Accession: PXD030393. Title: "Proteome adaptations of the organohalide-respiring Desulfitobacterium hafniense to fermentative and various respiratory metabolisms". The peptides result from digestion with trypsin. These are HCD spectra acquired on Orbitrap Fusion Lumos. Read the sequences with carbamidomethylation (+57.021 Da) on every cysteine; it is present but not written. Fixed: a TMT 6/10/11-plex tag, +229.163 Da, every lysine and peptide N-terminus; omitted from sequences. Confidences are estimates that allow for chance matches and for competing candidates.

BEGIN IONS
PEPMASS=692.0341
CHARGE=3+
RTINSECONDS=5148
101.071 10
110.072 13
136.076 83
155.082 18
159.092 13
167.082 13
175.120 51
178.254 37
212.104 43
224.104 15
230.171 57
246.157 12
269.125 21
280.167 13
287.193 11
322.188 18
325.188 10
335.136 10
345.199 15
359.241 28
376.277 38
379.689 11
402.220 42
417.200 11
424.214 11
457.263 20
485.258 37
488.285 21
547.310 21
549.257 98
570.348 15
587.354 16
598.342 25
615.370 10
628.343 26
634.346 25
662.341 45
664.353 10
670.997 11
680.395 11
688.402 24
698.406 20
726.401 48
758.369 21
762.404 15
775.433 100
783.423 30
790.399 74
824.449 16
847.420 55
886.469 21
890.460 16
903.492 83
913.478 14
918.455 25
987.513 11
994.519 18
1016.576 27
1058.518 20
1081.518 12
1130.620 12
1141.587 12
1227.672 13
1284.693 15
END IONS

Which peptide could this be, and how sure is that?
DGM[+15.9949]LQGPNIQSTVELAR [very high, 99%]

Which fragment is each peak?
175.120  y1
246.157  y2
359.241  y3
488.285  y4
587.354  y5
688.402  y6
775.433  y7
903.492  y8
1016.576  y9
1130.620  y10
1227.672  y11
1284.693  y12
345.199  b1
402.220  b2
549.257  b3
662.341  b4
790.399  b5
847.420  b6
1058.518  b8
886.469  y8-NH3
485.258  b3-CH4SO
598.342  b4-CH4SO
726.401  b5-CH4SO
783.423  b6-CH4SO
994.519  b8-CH4SO
634.346  a4
762.404  a5
155.082  internal GP
212.104  internal PN
269.125  internal GPN
325.188  internal PNI
417.200  internal STVE
101.071  Q immonium
230.171  whole tag

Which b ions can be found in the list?
b1, b2, b3, b4, b5, b6 and b8.

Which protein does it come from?
1-(5-phosphoribosyl)-5-[(5-phosphoribosylamino)methylideneamino] imidazole-4-carboxamide isomerase (hisA, B8FP23), residues 173 to 189.

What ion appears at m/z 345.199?
m/z: 345.199 | Ion: b1 | Description: the first residue (D), charge 1+